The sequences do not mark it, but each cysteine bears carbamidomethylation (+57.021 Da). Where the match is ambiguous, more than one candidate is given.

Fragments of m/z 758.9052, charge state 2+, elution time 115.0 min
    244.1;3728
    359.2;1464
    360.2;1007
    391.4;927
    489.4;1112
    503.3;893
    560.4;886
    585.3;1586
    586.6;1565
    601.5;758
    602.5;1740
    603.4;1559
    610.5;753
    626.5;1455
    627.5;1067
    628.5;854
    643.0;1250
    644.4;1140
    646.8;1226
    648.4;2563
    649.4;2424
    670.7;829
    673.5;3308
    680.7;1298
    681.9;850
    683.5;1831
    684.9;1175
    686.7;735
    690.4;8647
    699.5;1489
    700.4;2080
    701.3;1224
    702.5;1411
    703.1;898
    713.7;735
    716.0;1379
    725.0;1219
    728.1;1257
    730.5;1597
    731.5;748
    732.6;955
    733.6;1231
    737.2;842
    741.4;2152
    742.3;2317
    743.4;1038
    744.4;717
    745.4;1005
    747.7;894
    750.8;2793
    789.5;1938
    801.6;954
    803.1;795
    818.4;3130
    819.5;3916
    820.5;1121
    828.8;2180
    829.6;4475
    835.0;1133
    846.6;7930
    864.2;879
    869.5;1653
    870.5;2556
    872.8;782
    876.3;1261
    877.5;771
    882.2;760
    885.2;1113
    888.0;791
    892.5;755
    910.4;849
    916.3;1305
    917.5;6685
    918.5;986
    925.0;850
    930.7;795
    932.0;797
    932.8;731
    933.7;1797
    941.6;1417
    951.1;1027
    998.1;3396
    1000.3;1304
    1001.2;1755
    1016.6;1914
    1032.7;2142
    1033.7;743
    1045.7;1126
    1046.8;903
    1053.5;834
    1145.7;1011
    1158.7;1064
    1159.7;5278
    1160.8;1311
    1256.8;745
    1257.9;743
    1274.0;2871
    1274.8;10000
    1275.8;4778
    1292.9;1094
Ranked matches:
* SFKDAVGLNLLDPQ | 90%
Formula: C68H109N17O22
Precursor mass error: +1.7 ppm
Share of listed intensity explained: 11%
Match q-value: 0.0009
Marked peaks:
- y2, 244.1
- y3, 359.2
- y5, 585.3
- y6, 699.5
- y8, 869.5
- b6, 648.4
- b8, 818.4
- b10, 1045.7
- b11, 1158.7
- b12-NH3, 1256.8
- b10 13C, 1046.8
- b12-NH3 13C, 1257.9

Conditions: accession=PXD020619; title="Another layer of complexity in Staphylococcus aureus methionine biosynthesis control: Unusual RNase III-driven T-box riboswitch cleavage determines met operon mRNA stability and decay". Sample source (organism): Staphylococcus aureus subsp. aureus str. Newman. The study examines how a T-box riboswitch and RNase III/RNase J-mediated RNA decay control the methionine biosynthesis operon metICFE-mdh in Staphylococcus aureus. For proteomics, bacteria grown in chemically defined medium without methionine were given methionine and sampled over time, both for label-free protein quantification and for protein half-life determination by a SILAC-style heavy/light arginine and lysine medium switch. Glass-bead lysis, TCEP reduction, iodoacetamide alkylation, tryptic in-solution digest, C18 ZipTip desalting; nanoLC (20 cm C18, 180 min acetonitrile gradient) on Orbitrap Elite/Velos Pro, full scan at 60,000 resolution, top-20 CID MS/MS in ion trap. Digested with trypsin. Fragmentation method: CID. Expect fragment mass errors of up to 0.5 m/z.